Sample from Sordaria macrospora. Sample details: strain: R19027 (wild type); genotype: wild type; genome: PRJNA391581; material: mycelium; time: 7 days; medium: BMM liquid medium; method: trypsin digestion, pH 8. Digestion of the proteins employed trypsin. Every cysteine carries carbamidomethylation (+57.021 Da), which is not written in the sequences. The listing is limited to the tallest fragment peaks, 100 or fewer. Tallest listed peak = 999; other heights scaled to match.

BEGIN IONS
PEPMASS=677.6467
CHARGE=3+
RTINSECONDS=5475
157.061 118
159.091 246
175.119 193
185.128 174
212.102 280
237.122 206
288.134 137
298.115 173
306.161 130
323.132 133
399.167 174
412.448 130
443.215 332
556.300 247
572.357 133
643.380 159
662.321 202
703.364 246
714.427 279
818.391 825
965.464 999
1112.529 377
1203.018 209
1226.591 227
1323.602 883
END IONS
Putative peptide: EWTYQPNFFDFIHMR
Est. probability: 99%
Modified residues: none
Formula: C97H127N23O24S
Calculated mass: 2029.9145 Da
Mass error: +1.9 ppm
Matched intensity: 66%
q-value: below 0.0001
Protein: S-adenosyl-L-methionine-dependent methyltransferase (SMACR_06301, A0A8S8Z9E5)
Position in protein: 200-214
Residues whose order the peaks leave open: E1-Q5
Peak annotations: 175.119 is y1, 306.161 is y2, 443.215 is y3, 556.300 is y4, 703.364 is y5, 818.391 is y6, 965.464 is y7, 1112.529 is y8, 1226.591 is y9, 662.321 is y10 2+, 298.115 is b2-H2O, 399.167 is b3-H2O, 288.134 is a2, 212.102 is PN internal, 159.091 is immonium W